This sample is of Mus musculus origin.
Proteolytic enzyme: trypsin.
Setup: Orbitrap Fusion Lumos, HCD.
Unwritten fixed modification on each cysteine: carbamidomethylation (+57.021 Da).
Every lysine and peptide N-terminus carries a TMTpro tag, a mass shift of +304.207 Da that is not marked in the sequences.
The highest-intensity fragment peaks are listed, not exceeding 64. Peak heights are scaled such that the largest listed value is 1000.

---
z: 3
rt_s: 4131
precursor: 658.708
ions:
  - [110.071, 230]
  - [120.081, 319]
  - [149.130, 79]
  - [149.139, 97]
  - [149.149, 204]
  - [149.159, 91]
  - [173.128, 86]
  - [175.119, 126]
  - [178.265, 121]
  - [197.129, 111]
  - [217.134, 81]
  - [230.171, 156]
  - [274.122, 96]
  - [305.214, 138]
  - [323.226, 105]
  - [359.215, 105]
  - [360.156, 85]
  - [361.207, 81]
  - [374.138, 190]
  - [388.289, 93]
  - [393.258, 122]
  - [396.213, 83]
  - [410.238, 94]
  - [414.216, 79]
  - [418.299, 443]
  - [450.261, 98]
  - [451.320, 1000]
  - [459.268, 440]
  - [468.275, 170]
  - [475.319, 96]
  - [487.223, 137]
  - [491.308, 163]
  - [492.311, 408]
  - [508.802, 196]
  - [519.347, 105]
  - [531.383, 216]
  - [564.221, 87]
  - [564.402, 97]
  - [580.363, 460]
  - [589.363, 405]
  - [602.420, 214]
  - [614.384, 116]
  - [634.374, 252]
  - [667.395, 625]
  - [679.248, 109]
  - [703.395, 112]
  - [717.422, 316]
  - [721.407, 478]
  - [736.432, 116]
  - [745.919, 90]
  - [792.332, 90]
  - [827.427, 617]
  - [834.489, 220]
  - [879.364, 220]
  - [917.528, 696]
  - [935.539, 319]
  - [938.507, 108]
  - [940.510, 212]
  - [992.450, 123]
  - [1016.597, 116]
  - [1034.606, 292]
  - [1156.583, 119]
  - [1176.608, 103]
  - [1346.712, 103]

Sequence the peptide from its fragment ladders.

For the precursor at m/z 658.708 in charge state 3+, the neutral mass is 1973.102 Da.

For the y series, read from the C-terminus and start from water plus a proton (19.018):
y1 451.320: +432.302 = K(+304.21)
y2 580.363: +129.043 = E
y3 667.395: +87.032 = S
y4 827.427: +160.032 = C(+57.02)
y5 940.510: +113.083 = L/I
The gap from the last y ion to the whole peptide (MH+) is 1033.60, which corresponds to residues left unassigned

b series, N-terminal residue first, counted from a proton (1.007):
b1 418.299: +417.292 = L/I with the terminal +304.21
b2 519.347: +101.048 = T
b3 634.374: +115.027 = possibly D
b4 721.407: +87.033 = S
b5 834.489: +113.082 = L/I
b6 935.539: +101.050 = T
b7 1034.606: +99.067 = V

These singly charged ions give only part of the sequence: LT<gap 115.027>SLTVLCSEK. Any L could be I.

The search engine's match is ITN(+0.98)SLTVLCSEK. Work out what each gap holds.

N(+0.98) accounts for the 115.027 gap (calc. 115.027).
Its calculated mass is 1973.100 Da, and the precursor gives 1973.102.

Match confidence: very high, 99%
Marked peaks:
y1 451.320
y2 580.363
y3 667.395
y4 827.427
y4^2 414.216
y5 940.510
b1 418.299
b2 519.347
b3 634.374
b4 721.407
b5 834.489
b6 935.539
b7 1034.606
b4-H2O 703.395
b6-H2O 917.528
b7-H2O 1016.597
LC internal 274.122
cleaved tag 305.214